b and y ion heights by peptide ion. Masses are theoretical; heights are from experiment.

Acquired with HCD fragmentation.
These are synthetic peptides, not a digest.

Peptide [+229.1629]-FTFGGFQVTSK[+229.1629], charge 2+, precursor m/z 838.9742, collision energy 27
376.276;480 y1 | 377.239;1000 b1 | 463.308;500 y2 | 478.286;640 b2 | 564.355;730 y3 | 625.355;430 b3
650.859;40 y10 2+ | 663.424;320 y4 | 682.376;210 b4 | 739.398;180 b5 | 791.482;250 y5 | 886.466;150 b6
995.572;130 y7 | 1014.525;170 b7 | 1052.594;260 y8 | 1113.593;180 b8 | 1199.662;180 y9 | 1214.641;90 b9
1300.710;210 y10 | 1301.673;120 b10

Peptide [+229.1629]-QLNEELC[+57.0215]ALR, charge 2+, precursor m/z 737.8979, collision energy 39
175.119;1000 y1 | 288.203;100 y2 | 358.229;986 b1 | 359.240;271 y3 | 471.313;271 b2 | 519.271;100 y4
585.356;214 b3 | 632.355;271 y5 | 714.398;329 b4 | 761.397;157 y6 | 843.441;486 b5 | 890.440;57 y7
956.525;171 b6 | 1004.483;114 y8 | 1116.556;71 b7 | 1117.567;243 y9 | 1187.593;43 b8

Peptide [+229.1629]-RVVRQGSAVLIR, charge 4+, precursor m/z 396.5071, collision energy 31
175.119;750 y1 | 193.639;125 b1 2+ | 288.203;500 y2 | 361.891;250 b8 3+ | 394.914;500 b9 3+ | 401.287;1000 y3
432.608;250 b10 3+ | 500.355;250 y4 | 542.333;250 b8 2+ | 591.867;375 b9 2+ | 648.409;125 b10 2+

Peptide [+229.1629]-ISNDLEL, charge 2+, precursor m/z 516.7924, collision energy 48
132.102;200 y1 | 343.254;280 b1 | 430.286;160 b2 | 544.329;260 b3 | 659.356;1000 b4 | 772.440;20 b5

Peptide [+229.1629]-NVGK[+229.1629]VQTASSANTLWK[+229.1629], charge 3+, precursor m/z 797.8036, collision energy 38
344.213;640 b1 | 376.276;1000 y1 | 429.284;220 b4 2+ | 443.282;260 b2 | 478.818;190 b5 2+ | 500.303;170 b3
542.848;390 b6 2+ | 562.355;760 y2 | 593.371;300 b7 2+ | 628.890;190 b8 2+ | 672.406;270 b9 2+ | 675.439;270 y3
715.922;170 b10 2+ | 718.391;20 y11 2+ | 751.441;110 b11 2+ | 776.487;120 y4 | 808.462;200 b12 2+ | 857.561;210 b4
858.986;50 b13 2+ | 890.530;120 y5 | 956.629;100 b5 | 961.567;60 y6 | 1048.599;50 y7 | 1084.688;90 b6
1135.631;50 y8 | 1206.668;50 y9 | 1307.716;40 y10 | 1435.774;30 y11

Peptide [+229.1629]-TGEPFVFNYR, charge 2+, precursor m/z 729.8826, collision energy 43
175.119;650 y1 | 331.218;270 b1 | 338.182;210 y2 | 388.239;250 b2 | 452.225;100 y3 | 517.282;1000 b3
599.294;110 y4 | 614.335;180 b4 | 698.362;60 y5 | 761.403;540 b5 | 845.430;40 y6 | 860.472;190 b6
942.483;400 y7 | 1007.540;30 b7 | 1071.526;20 y8 | 1121.583;30 b8 | 1128.547;90 y9